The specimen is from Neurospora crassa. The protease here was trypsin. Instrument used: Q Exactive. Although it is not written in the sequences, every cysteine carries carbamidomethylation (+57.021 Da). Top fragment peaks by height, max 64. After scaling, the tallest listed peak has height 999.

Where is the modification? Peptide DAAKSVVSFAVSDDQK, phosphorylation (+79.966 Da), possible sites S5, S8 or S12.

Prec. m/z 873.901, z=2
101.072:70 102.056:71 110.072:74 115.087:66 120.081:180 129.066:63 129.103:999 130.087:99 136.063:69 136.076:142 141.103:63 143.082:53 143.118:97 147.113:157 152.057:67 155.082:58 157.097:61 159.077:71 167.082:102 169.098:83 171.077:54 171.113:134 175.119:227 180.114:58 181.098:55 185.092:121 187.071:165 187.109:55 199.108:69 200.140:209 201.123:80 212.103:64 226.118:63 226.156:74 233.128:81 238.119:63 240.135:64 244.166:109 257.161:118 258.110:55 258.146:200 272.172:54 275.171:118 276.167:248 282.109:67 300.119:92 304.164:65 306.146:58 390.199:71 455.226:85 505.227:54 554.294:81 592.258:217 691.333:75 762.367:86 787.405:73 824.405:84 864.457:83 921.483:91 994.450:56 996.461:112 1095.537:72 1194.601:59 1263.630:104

site: S5 | peptide: DAAKS[Phospho]VVSFAVSDDQK. A modification at S5 accounts for y9 at 996.461, y10 at 1095.537 and y11 at 1194.601, whereas one at S8 does not. Checked against y5 at 592.258, y7 at 762.367 and y9 at 996.461: S5 fits, no fit for S12.

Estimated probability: 0.99
Identified fragments: 101.072 = imm Q; 120.081 = imm F; 129.103 = y1-H2O; 130.087 = y1-NH3; 147.113 = y1; 159.077 = a2; 187.071 = b2; 257.161 = y2-H2O; 258.110 = b3; 258.146 = y2-NH3; 275.171 = y2; 306.146 = int(SFA); 390.199 = y3; 455.226 = y8++; 505.227 = y4; 554.294 = b6-H3PO4; 592.258 = y5; 691.333 = y6; 762.367 = y7; 996.461 = y9; 1095.537 = y10; 1194.601 = y11; 1263.630 = y12-H3PO4